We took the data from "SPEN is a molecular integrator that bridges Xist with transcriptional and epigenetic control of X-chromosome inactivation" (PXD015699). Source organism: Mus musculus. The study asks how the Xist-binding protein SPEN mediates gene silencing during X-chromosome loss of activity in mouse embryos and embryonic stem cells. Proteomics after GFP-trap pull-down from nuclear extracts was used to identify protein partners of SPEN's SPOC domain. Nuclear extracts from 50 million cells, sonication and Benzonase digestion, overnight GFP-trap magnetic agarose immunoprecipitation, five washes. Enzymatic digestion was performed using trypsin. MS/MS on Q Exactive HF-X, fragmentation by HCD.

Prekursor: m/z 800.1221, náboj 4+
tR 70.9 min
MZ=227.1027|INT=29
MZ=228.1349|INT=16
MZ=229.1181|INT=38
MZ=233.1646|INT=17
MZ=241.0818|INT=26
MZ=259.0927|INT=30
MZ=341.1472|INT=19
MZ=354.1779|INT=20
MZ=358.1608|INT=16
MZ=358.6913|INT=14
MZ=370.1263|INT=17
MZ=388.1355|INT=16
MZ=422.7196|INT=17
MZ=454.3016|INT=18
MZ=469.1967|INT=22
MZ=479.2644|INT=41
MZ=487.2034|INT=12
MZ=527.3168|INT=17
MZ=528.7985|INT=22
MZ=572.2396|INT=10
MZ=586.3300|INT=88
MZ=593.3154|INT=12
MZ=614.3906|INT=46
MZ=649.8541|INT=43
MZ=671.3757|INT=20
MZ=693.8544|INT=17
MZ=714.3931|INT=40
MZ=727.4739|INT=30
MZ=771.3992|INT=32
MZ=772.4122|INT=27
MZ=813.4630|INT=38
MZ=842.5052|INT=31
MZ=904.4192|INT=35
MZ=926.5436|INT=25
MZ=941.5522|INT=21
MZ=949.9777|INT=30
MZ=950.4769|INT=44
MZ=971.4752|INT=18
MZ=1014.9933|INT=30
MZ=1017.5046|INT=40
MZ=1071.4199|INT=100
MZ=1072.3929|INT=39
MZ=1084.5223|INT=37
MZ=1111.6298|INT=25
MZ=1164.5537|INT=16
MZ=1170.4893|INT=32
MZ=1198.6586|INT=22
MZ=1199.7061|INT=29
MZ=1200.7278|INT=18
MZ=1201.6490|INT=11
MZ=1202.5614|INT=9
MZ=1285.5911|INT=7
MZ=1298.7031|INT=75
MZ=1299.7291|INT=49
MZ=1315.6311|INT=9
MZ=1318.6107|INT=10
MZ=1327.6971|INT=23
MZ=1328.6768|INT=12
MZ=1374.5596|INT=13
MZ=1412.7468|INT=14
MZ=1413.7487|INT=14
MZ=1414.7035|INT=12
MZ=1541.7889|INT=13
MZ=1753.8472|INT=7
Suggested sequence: AGPGADTGEEGEVEEEVENPEMVDLPEKLK
Match probability: 0.90
Other candidates: n/a
Mods: none; Elemental formula: C134H213N33O55S; Monoisotopic mass: 3196.4605 Da; Precursor mass error: -0.4 ppm; Bond coverage: 11 of 29; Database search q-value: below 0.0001; Organism: Mus musculus; Observed mass: 3196.459 Da
Annotated peaks: internal-ENP at 341.1472, b5 at 354.1779, internal-EVE at 358.1608, internal-EEE-H2O at 370.1263, internal-EEE at 388.1355, internal-EVEE at 487.2034, internal-PEMVD at 572.2396, y5 at 614.3906, y11++ at 649.8541, y6 at 727.4739, y13++ at 771.3992, y7 at 842.5052, y16++ at 949.9777, y16++ iso1 at 950.4769, b12 at 1071.4199, b13 at 1170.4893, y10 at 1201.6490, y11 at 1298.7031, y12 at 1412.7468, y12 iso1 at 1413.7487, y13 at 1541.7889